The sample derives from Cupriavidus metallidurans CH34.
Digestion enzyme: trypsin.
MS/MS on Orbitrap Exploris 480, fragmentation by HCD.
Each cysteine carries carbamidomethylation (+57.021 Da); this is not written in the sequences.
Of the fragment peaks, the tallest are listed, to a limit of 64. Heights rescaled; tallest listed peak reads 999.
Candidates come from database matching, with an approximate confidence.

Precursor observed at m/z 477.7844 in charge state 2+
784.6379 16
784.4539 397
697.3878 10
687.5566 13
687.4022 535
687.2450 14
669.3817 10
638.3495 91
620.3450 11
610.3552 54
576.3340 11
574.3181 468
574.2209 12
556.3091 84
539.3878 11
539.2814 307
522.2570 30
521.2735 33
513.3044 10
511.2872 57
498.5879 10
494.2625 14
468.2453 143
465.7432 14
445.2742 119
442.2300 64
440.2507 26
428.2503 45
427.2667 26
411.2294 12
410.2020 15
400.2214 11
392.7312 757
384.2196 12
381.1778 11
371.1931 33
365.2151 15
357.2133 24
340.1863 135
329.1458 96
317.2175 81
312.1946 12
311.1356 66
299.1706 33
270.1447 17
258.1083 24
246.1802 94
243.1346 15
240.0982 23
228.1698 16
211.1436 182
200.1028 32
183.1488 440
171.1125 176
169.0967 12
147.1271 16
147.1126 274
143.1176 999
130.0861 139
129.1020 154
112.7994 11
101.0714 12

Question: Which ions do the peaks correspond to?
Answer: 147.11 is y1 +K | 246.18 is y2 +V | 317.22 is y3 +A | 445.27 is y4 +Q | 574.32 is y5 +E | 687.40 is y6 +L | 784.45 is y7 +P | 392.73 is y7^2+ | 171.11 is b2 +GL | 638.35 is b6 | 129.10 is y1-H2O | 130.09 is y1-NH3 | 228.17 is y2-H2O | 427.27 is y4-H2O | 428.25 is y4-NH3 | 556.31 is y5-H2O | 384.22 is y7-NH3^2+ | 620.35 is b6-H2O | 143.12 is a2 | 610.36 is a6 | 183.15 is internal LP-CO | 200.10 is internal QA | 211.14 is internal LP | 240.10 is internal EQ-H2O | 243.13 is internal LE | 258.11 is internal EQ | 299.17 is internal QAV | 311.14 is internal EQA-H2O | 329.15 is internal EQA | 340.19 is internal PLE | 371.19 is internal LEQ | 442.23 is internal LEQA | 468.25 is internal PLEQ | 539.28 is internal PLEQA | 101.07 is imm Q

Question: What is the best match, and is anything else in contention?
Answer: GLPLEQAVK
Assignment confidence: very strong

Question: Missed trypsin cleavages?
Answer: It has none.

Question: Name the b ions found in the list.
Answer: b2 and b6.

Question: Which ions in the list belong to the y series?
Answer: y1, y2, y3, y4, y5, y6 and y7.